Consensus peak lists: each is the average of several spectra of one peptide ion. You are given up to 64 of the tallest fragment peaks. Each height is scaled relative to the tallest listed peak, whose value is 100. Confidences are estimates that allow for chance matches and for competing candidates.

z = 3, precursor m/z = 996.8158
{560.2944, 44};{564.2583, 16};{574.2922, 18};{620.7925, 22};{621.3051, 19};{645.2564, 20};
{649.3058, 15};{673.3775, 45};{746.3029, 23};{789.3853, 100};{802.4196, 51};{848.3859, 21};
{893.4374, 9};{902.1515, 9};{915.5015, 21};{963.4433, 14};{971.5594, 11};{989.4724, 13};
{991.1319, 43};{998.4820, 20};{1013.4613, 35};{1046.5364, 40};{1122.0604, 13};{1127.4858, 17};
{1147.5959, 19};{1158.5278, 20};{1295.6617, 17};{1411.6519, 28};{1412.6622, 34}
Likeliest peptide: LMN[Deamidated]GNNTGPINLGNPGEFTMLELAEN[Deamidated]LI (moderate, 65%); else LMNGNN[Deamidated]TGPINLGNPGEFTMLELAEN[Deamidated]LI (very low, 10%); else LMNGN[Deamidated]NTGPINLGNPGEFTMLELAEN[Deamidated]LI (very low, 10%)
Annotation, assuming the first:
m/z 560.2944: y5
m/z 645.2564: b6
m/z 673.3775: y6
m/z 746.3029: b7
m/z 802.4196: y7
m/z 915.5015: y8
m/z 991.1319: parent-NH3 3+
m/z 1013.4613: b10
m/z 1046.5364: y9
m/z 1127.4858: b11
m/z 1147.5959: y10
m/z 1411.6519: b14
m/z 1412.6622: b14 iso1

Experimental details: Sample species: Zea mays. Ions fragmented via CID.